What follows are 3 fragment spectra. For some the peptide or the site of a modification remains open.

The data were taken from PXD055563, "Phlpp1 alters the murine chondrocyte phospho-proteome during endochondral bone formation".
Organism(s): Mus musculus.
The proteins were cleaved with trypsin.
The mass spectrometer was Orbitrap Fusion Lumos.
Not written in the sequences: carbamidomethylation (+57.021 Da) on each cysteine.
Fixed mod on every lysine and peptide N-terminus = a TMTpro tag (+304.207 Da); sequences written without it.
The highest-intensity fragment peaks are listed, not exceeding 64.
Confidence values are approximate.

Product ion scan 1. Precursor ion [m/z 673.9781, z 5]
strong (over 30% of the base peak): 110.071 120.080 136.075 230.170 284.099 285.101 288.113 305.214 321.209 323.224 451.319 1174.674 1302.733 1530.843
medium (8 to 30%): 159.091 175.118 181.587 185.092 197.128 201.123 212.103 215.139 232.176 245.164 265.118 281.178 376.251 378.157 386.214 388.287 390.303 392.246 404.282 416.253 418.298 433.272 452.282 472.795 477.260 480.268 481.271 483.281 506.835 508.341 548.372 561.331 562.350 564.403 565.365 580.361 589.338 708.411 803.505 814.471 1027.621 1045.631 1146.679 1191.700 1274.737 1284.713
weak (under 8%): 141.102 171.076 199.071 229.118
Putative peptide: RIQEITEQLDITTSEYEKEK
Match probability: 0.99
Other candidates: none in contention
Theoretical neutral mass: 3364.8548 Da
Stretches of unproven order: R1-E4, I11-E17
Ions assigned: 136.08 immonium Y | 305.21 tag ion | 416.25 b4^2+ | 451.32 y1 | 472.80 b5^2+ | 506.84 y3^2+ | 562.35 y2-H2O | 580.36 y2 | 708.41 b9^2+ | 814.47 b4-NH3 | 1027.62 b6-H2O | 1045.63 b6 | 1146.68 a7 | 1174.67 b7 | 1274.74 a8 | 1284.71 b8-H2O | 1302.73 b8 | 1530.84 b10

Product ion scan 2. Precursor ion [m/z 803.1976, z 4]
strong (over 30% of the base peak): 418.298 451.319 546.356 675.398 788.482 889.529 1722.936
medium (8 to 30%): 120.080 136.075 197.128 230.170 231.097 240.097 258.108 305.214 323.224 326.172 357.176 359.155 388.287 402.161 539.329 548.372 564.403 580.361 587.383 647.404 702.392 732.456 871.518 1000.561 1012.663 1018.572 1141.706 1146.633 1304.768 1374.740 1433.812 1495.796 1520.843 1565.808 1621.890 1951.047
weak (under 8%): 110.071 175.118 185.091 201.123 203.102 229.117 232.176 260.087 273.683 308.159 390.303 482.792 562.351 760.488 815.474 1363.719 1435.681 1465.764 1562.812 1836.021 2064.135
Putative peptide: IQEITEQLDITTSEYEKEK
Match probability: 0.99
Other candidates: none in contention
Theoretical neutral mass: 3208.7536 Da
Stretches of unproven order: none
Ions assigned: 136.08 immonium Y | 185.09 internal TT-H2O | 201.12 internal LD-CO | 203.10 internal TT | 229.12 internal LD | 231.10 internal TE | 240.10 internal QE-H2O | 258.11 internal QE | 305.21 tag ion | 357.18 internal QLD | 359.16 internal TEQ | 390.30 a1 | 418.30 b1 | 451.32 y1 | 546.36 b2 | 562.35 y2-H2O | 580.36 y2 | 647.40 a3 | 675.40 b3 | 760.49 a4 | 788.48 b4 | 871.52 b5-H2O | 889.53 b5 | 1000.56 b6-H2O | 1012.66 y3 | 1018.57 b6 | 1141.71 y4 | 1146.63 b7 | 1304.77 y5 | 1374.74 b9 | 1433.81 y6 | 1520.84 y7 | 1621.89 y8 | 1722.94 y9 | 1836.02 y10 | 1951.05 y11 | 2064.14 y12

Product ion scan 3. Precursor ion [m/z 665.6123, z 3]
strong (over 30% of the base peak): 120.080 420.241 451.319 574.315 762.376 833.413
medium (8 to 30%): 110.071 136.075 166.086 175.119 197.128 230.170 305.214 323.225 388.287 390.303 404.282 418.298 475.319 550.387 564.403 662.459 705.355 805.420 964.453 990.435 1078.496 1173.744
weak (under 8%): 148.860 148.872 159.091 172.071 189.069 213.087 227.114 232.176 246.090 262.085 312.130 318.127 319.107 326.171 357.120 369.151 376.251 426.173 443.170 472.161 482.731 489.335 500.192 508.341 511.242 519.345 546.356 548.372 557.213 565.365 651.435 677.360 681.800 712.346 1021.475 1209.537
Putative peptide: DPGMGAMGGMGGGM[+15.9949]GGGMF
Match probability: 0.55
Other candidates: DPGMGAMGGMGGGMGGGM[+15.9949]F 0.35; DPGMGAMGGM[+15.9949]GGGMGGGMF 0.05
The peaks do not settle the modification site.
Ions assigned under the best match: 120.08 immonium F | 166.09 y1 | 172.07 internal GGG | 189.07 internal GM | 246.09 internal GMG | 262.09 internal GGM[+15.9949] | 305.21 tag ion | 319.11 internal GGGM[+15.9949] | 420.24 b1 | 574.32 b3 | 677.36 a4 | 705.36 b4 | 762.38 b5 | 805.42 a6 | 833.41 b6 | 964.45 b7 | 1021.48 b8 | 1078.50 b9 | 1209.54 b10